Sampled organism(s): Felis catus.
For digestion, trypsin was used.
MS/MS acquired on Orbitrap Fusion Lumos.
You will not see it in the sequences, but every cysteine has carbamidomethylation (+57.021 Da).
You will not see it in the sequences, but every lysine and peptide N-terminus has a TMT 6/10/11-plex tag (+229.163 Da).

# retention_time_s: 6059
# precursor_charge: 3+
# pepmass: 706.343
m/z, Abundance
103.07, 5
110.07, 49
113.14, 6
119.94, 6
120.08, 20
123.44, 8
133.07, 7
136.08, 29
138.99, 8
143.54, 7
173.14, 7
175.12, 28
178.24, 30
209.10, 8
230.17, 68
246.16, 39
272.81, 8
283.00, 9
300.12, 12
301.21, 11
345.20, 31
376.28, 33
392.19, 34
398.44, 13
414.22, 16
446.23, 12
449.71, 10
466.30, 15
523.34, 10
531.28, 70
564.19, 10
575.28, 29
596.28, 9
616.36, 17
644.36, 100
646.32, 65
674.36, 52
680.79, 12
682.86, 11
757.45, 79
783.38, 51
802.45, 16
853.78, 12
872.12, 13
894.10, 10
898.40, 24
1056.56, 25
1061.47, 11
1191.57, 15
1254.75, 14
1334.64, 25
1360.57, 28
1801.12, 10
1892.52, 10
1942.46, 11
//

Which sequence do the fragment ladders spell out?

Precursor: m/z 706.343; charge: 3+; neutral mass: 2116.007 Da.

y-ion ladder, read starting at the C-terminus, from H2O plus a proton (19.018):
y1 175.12: +156.10 = R
y2 246.16: +71.04 = A
y4 446.23: +200.07 = tentatively A + E, order unknown
y5 575.28: +129.05 = E
y6 646.32: +71.04 = A
y7 783.38: +137.06 = H
y8 898.40: +115.02 = D
y9 1061.47: +163.07 = Y
y? 1360.57: +299.10 = a stretch that the mass alone does not identify
From the final y ion to the full peptide (MH+): 756.44 = a stretch that the mass alone does not identify

In the b series, reading runs from the N-terminus and begins at a proton (1.007):
b1 345.20: +344.19 = D with the terminal +229.16
b2 531.28: +186.08 = W
b3 644.36: +113.08 = L/I
b4 757.45: +113.09 = L/I
b? 1056.56: +299.11 = a stretch that the mass alone does not identify
b? 1334.64: +278.08 = tentatively D + Y, or M + M(+15.99), order unknown

What the steps support is DWLL{299.11}YDHAE{200.07}AR; they leave the rest open. L is written for L/I.

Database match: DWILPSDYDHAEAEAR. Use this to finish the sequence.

PSD weighs 299.112, for the gap of 299.11.
AE weighs 200.080, for the gap of 200.07.
Calculated mass 2116.006 Da; observed 2116.007 Da.

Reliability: near certain
Identified fragments: y1 175.12; y2 246.16; y4 446.23; y5 575.28; y6 646.32; y7 783.38; y7++ 392.19; y8 898.40; y8++ 449.71; y9 1061.47; y12 1360.57; y12++ 680.79; b1 345.20; b2 531.28; b3 644.36; b4 757.45; b7 1056.56; b9 1334.64; a3 616.36; int HA 209.10; int PSD 300.12; Imm-H 110.07; Imm-Y 136.08; tag ion 230.17